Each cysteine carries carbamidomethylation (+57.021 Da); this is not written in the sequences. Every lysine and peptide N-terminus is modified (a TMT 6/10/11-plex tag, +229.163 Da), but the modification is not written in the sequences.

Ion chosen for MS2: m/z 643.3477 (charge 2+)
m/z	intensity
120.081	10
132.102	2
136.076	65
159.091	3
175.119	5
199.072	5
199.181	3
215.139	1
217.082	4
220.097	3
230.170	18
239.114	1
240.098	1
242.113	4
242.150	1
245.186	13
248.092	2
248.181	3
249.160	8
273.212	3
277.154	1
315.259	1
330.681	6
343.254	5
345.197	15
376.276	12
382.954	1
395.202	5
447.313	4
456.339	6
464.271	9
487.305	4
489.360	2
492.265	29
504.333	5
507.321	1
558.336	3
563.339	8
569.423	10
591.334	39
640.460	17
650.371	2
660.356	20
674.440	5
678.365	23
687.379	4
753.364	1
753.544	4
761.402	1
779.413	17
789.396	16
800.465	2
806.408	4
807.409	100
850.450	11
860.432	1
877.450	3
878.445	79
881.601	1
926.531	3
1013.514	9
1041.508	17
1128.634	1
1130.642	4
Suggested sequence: DFVSEAYLI
Probability correct: 0.65
Alternatives: DFVSEAYLL - 0.35
I/L variants: identical fragment masses.
Annotation under the best match:
120.081	10	F immonium
132.102	2	y(1)
136.076	65	Y immonium
159.091	3	?
175.119	5	?
199.072	5	internal SE-H2O
199.181	3	?
215.139	1	?
217.082	4	internal SE
220.097	3	?
230.170	18	intact tag
239.114	1	?
240.098	1	?
242.113	4	?
242.150	1	?
245.186	13	y(2)
248.092	2	?
248.181	3	?
249.160	8	internal YL-CO
273.212	3	?
277.154	1	internal YL
315.259	1	?
330.681	6	?
343.254	5	?
345.197	15	b(1)
376.276	12	?
382.954	1	?
395.202	5	?
447.313	4	?
456.339	6	?
464.271	9	a(2)
487.305	4	?
489.360	2	?
492.265	29	b(2)
504.333	5	?
507.321	1	?
558.336	3	?
563.339	8	a(3)
569.423	10	?
591.334	39	b(3)
640.460	17	?
650.371	2	a(4)
660.356	20	b(4)-H2O
674.440	5	?
678.365	23	b(4)
687.379	4	?
753.364	1	?
753.544	4	?
761.402	1	?
779.413	17	a(5)
789.396	16	b(5)-H2O
800.465	2	?
806.408	4	?
807.409	100	b(5)
850.450	11	a(6)
860.432	1	b(6)-H2O
877.450	3	?
878.445	79	b(6)
881.601	1	?
926.531	3	?
1013.514	9	a(7)
1041.508	17	b(7)
1128.634	1	?
1130.642	4	?

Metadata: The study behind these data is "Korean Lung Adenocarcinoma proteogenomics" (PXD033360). Sample organism: Homo sapiens. Sample conditions: material: lung tissue; clinical group: never-smoker lung adenocarcinoma without EGFR or ALK alteration; extract: tryptic peptides, high-pH reversed-phase fraction, global proteome; fraction: 9. The digest was prepared with trypsin. Note that the data were acquired on Q Exactive with HCD fragmentation.